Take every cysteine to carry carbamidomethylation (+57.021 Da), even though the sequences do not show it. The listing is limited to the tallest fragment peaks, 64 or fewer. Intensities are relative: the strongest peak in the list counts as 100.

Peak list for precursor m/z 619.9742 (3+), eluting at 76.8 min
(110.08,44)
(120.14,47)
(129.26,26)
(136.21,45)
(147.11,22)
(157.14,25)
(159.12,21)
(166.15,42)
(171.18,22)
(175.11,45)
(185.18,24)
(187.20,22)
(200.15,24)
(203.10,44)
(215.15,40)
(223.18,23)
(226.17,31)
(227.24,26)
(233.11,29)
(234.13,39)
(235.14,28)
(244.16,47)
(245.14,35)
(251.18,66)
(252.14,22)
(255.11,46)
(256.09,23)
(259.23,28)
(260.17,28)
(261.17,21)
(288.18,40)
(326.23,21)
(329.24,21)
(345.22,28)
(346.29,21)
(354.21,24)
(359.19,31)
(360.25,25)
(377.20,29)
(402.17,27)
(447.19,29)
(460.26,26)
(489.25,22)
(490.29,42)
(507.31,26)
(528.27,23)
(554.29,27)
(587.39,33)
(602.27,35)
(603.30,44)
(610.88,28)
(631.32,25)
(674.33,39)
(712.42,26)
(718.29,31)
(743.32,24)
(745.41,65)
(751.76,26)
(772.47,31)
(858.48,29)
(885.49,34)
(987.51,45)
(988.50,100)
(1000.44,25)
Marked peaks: 147.11 -> y1, 377.20 -> y3, 490.29 -> y4, 603.30 -> y5, 674.33 -> y6, 745.41 -> y7, 858.48 -> y8, 987.51 -> y9, 203.10 -> b2, 447.19 -> b4, 743.32 -> b7, 1000.44 -> b9, 175.11 -> a2
Assignment: SDEDPQAQELAALITEK (99%)
Mods: none
Formula: C78H128N20O32
Calculated mass: 1856.9004 Da
Precursor error: +0.2 ppm
Bond coverage: 11 of 16
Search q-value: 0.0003

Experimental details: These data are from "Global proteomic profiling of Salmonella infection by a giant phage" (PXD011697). organism=Salmonella phage SPN3US. The protein sample was treated with trypsin for digestion. Measured on Orbitrap Fusion Lumos. The fragment scans are low resolution (about ±0.5 m/z).